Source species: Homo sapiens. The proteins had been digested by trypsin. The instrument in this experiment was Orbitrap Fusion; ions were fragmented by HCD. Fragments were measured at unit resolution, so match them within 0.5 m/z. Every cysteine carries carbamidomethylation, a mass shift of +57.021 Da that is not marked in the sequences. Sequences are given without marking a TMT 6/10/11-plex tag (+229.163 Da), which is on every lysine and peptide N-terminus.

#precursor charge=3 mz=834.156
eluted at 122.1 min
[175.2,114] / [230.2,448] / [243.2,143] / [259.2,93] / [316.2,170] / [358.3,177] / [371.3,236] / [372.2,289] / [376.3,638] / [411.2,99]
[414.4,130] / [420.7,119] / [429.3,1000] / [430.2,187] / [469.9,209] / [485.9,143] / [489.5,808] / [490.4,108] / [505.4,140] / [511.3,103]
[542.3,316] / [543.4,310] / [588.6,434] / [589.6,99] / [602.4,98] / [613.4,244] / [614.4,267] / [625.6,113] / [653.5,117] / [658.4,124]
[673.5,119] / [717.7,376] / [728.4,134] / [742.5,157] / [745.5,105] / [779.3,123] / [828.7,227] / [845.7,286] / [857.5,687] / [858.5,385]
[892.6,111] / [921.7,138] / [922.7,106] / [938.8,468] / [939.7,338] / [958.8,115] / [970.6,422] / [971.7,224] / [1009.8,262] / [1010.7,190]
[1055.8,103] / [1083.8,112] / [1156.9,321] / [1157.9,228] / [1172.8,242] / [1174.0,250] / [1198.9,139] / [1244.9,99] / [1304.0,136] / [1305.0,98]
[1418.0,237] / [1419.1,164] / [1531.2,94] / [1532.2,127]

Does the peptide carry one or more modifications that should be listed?
No.

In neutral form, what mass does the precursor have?
2499.446 Da, where the mass equals 3 times (m/z − 1.00728).

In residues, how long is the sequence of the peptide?
Residue count: 18.

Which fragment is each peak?
175.2: y_1 +R
371.3: y_3 +PV
938.8: y_6 +PLK
469.9: y_6²⁺
1009.8: y_7 +A
505.4: y_7²⁺
1156.9: y_8 +F
1304.0: y_9 +F
1418.0: y_10 +N
1531.2: y_11 +I
511.3: y_11³⁺
653.5: y_15³⁺
358.3: b_1 +Q
614.4: b_4 +ANA
742.5: b_5 +Q
857.5: b_6 +D
970.6: b_7 +I
485.9: b_7²⁺
1083.8: b_8 +I
921.7: y_6-NH3
429.3: b_2 or b_6²⁺
858.5: b_6 M+1
939.7: y_6 M+1
971.7: b_7 M+1
1010.7: y_7 M+1
1157.9: y_8 M+1
1305.0: y_9 M+1
1419.1: y_10 M+1

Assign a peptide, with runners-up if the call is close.
QANAQDIINFFAPLKPVR 0.99